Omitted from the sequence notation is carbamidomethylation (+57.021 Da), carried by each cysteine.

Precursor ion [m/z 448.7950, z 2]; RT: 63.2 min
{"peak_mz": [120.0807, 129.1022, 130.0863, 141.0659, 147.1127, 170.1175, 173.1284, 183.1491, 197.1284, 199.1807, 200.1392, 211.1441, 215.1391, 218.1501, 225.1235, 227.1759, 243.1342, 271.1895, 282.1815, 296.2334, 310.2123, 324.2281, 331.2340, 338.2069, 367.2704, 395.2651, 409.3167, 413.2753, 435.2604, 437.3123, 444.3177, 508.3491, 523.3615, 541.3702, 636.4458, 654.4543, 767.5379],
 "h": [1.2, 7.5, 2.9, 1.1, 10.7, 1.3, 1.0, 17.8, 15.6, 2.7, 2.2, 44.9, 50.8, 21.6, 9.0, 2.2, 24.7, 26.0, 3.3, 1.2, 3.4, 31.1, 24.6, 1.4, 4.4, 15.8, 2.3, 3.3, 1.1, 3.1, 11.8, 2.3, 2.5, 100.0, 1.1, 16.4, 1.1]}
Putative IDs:
#1 ELIPLIAK - 0.99
Elemental formula: C43H77N9O11
Precursor mass error: +1.3 ppm
Cleavages seen: 7 of 7
Stretches of unproven order: none
Fragment matches:
541.3702 y5+
215.1391 a2+
211.1441 IP internal
324.2281 LIP internal
271.1895 y5++
243.1342 b2+
331.2340 y3+
218.1501 y2+
183.1491 IP-CO internal
654.4543 y6+
395.2651 PLIA internal
444.3177 y4+
147.1127 y1+
225.1235 b2-H2O+
129.1022 y1-H2O+
437.3123 LIPL internal
130.0863 y1-NH3+
199.1807 LI-CO internal
200.1392 y2-H2O+
227.1759 LI internal
338.2069 b3-H2O+
435.2604 b4-H2O+
767.5379 y7+

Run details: Protease: trypsin. Instrument used: Orbitrap Exploris 480. Fragmentation used: HCD.